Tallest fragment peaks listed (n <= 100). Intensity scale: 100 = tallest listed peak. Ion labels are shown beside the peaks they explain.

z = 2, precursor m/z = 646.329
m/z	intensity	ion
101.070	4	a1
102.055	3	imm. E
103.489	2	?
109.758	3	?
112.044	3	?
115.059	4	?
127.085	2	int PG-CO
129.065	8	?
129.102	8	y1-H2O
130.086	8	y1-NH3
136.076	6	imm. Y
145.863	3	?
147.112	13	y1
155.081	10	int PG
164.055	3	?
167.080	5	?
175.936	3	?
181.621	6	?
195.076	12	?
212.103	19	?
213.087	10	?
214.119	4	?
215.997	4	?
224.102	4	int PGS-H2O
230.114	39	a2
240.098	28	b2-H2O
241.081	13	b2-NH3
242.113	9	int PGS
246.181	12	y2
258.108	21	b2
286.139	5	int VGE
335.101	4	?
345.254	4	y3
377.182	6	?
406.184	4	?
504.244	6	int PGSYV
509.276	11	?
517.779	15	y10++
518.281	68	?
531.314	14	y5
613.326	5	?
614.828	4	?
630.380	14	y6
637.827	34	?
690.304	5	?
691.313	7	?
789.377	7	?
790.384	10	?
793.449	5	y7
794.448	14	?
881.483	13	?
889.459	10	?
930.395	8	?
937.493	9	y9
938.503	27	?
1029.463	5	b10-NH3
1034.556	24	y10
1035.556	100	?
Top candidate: QEPGSYVGEVVK (near certain)
Molecular formula: C57H90N14O20 | Calculated mass: 1290.6456 Da | Bond coverage: 8 of 11 | Order not shown by the fragments: Q1-E2, G4-S5, G8-E9

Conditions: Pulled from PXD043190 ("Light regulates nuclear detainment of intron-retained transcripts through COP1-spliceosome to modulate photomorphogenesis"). The sample was taken from Arabidopsis thaliana. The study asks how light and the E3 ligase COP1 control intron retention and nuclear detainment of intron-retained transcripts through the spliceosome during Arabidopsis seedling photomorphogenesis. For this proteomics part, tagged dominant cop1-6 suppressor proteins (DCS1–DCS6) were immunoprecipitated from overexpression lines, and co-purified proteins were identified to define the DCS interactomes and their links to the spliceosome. Conditions of this sample: genotype: DCS2 overexpression (YFP tag); treatment: immunoprecipitation bait DCS2 (YFP tag). Enzymatic digestion was performed using trypsin. Fragment spectra were generated by HCD and measured on Orbitrap Fusion.